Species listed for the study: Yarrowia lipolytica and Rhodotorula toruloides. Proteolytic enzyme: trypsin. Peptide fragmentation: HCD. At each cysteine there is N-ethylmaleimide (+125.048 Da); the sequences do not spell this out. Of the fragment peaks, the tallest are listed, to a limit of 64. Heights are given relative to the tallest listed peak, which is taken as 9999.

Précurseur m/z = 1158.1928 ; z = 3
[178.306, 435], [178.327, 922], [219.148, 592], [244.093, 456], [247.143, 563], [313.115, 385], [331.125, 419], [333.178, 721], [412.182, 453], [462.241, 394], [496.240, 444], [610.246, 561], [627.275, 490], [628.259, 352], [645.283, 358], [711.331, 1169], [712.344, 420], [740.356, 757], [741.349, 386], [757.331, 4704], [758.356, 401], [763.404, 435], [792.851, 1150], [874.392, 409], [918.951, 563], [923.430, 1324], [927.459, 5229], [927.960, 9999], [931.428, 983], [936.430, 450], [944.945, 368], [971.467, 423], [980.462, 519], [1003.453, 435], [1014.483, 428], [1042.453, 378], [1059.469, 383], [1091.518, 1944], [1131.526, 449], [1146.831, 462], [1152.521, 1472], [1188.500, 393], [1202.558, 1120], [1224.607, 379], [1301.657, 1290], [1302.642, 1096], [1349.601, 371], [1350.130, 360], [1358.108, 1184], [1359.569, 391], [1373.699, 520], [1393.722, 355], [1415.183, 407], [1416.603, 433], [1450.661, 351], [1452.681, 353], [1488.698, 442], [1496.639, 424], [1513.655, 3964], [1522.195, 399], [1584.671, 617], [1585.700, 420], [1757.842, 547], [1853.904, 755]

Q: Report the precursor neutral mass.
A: That works out to 3471.557 Da: (m/z − 1.00728) × 3.

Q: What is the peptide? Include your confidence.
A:
#1 QDSVGSAIPLHNYSYQQAPGGNEQGYGSAYGEK	99%

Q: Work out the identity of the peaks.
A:
- b2, 244.093
- b3-H2O, 313.115
- b3, 331.125
- y3, 333.178
- b4-H2O, 412.182
- y4, 496.240
- b7-H2O, 627.275
- b7-NH3, 628.259
- b7, 645.283
- y7, 711.331
- internal PLHNYS, 712.344
- b8-H2O, 740.356
- y15^2+, 757.331
- y16^2+, 792.851
- y8, 874.392
- b17-NH3^2+, 936.430
- b17^2+, 944.945
- b18-H2O^2+, 971.467
- b18^2+, 980.462
- y10-NH3, 1042.453
- y10, 1059.469
- p-NH3^3+, 1152.521
- y25-NH3^2+, 1349.601
- y25^2+, 1358.108
- y13, 1359.569
- y14, 1416.603
- b14-NH3, 1452.681
- y15-NH3, 1496.639
- y15, 1513.655
- y29^2+, 1522.195

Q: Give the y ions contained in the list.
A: y3, y4, y7, y8, y10, y13, y14, y15, y16, y25 and y29.

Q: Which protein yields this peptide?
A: RHTO0S08e08856g1_1 (RHTO0S_08e08856g, A0A061B218, Rhodotorula toruloides), residues 6 to 38 (not unique: other genes encoding it, 1).